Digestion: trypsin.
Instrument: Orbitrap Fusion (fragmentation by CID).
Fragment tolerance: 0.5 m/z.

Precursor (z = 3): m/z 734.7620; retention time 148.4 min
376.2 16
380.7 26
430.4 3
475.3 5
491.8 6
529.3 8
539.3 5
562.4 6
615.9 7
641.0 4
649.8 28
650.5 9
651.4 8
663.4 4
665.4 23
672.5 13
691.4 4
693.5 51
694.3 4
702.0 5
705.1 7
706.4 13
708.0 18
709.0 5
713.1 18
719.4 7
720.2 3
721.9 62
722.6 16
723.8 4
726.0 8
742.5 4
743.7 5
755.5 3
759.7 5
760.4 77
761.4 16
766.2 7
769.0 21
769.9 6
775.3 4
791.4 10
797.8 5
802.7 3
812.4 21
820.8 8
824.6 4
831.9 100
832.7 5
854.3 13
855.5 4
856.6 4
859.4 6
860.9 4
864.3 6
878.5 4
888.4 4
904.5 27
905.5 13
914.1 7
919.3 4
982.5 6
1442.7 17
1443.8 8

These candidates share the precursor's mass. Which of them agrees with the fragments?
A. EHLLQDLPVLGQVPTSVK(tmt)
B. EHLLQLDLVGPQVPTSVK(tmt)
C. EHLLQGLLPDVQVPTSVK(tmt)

C

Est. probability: 99%
What each peak is: 760.4 = y(5); 721.9 = b(13)^2; 649.8 = y(10)^2; 904.5 = b(8); 380.7 = y(5)^2; 812.4 = b(15)-NH3^2 or b(15)-H2O^2; 713.1 = b(13)-H2O^2; 1442.7 = b(13); 761.4 = y(5) M+1; 376.2 = y(1); 706.4 = y(11)^2; 672.5 = b(12)^2; 905.5 = b(8) M+1; 791.4 = b(7); 1443.8 = b(13) M+1; 914.1 = b(17)^2; 562.4 = y(3); 864.3 = b(16)^2; 859.4 = y(6); 475.3 = y(2); 663.4 = y(4); 430.4 = y(6)^2